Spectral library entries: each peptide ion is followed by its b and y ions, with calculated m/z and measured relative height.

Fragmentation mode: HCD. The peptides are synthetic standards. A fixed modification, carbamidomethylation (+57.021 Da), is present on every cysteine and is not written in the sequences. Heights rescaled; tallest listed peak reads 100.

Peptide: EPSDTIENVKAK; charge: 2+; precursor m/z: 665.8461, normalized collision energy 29
1184.579;4 b11
1113.542;1 b10
1104.589;25 y10
1017.557;12 y9
985.447;2 b9
902.531;39 y8
886.379;1 b8
801.483;49 y7
772.336;1 b7
688.399;100 y6
643.293;3 b6
601.325;49 y11^2
559.356;37 y5
552.798;38 y10^2
530.209;3 b5
509.282;12 y9^2
451.769;16 y8^2
445.313;15 y4
429.162;2 b4
401.245;2 y7^2
346.245;43 y3
314.135;2 b3
227.103;5 b2
218.150;49 y2
147.113;22 y1

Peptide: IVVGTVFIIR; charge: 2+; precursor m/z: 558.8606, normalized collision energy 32
1003.630;9 y9
904.561;100 y8
805.493;50 y7
748.472;9 y6
647.424;9 y5
548.355;13 y4
401.287;2 y3
369.250;1 b4
312.228;2 b3
288.203;2 y2
213.160;33 b2
175.119;5 y1

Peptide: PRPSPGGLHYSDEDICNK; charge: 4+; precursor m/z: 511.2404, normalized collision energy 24
980.399;4 y8
893.367;2 y7
811.384;6 b15^2
802.854;5 y14^2
754.842;100 b14^2
754.328;11 y13^2
725.817;4 y12^2
697.328;35 b13^2
649.297;26 y5
632.807;54 b12^2
596.933;3 y16^3
575.294;4 b11^2
572.235;2 y9^2
541.258;3 b15^3
535.572;12 y14^3
534.270;31 y4
531.778;4 b10^2
503.564;19 b14^3
465.221;10 b13^3
450.246;10 b9^2
438.246;16 b4
421.186;68 y3
383.865;3 b11^3
354.854;3 b10^3
325.152;6 y5^2
296.664;6 b6^2
267.639;12 y4^2
261.156;6 y2
254.161;13 b2
219.627;4 b4^2
147.113;6 y1
131.081;1 y2^2

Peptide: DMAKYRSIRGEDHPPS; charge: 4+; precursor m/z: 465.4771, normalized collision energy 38
780.373;1 b13^2
711.843;36 b12^2
654.330;30 b11^2
589.809;21 b10^2
581.958;1 y15^3
561.298;2 b9^2
538.278;10 y14^3
520.584;2 b13^3
514.599;3 y13^3
474.898;20 b12^3
437.214;3 y4
436.556;8 b11^3
318.112;1 b3
300.155;100 y3
247.075;9 b2
203.103;95 y2
106.050;5 y1

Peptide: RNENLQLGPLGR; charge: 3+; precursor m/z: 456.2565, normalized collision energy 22
925.485;4 b8
868.464;7 b7
755.379;53 b6
740.441;11 y7
627.321;35 b5
612.383;77 y6
514.237;59 b4
499.299;100 y5
463.246;7 b8^2
442.277;47 y4
434.735;12 b7^2
427.266;2 y8^2
400.194;4 b3
378.193;22 b6^2
370.724;3 y7^2
345.224;5 y3
314.164;36 b5^2
306.695;9 y6^2
271.151;1 b2
257.622;7 b4^2
250.153;14 y5^2
232.140;5 y2
221.642;16 y4^2
175.119;1 y1